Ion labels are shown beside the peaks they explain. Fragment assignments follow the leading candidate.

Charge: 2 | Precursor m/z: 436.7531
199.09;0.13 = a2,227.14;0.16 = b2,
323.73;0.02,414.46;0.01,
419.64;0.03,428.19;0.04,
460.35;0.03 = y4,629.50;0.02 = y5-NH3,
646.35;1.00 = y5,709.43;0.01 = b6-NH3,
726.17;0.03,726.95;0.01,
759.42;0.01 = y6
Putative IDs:
* LIWNAQK: 0.98
Mods: none
Chemical formula: C41H65N11O10
Cleavages seen: 3 of 6
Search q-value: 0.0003

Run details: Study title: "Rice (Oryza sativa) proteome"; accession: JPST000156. Organism: Oryza sativa. Recorded for this sample: material: undifferentiated cultured cells; extract: tryptic digest. The sample was digested using trypsin. Tandem mass spectra were obtained on LTQ Orbitrap. MS2 resolution: low (0.5 m/z tolerance).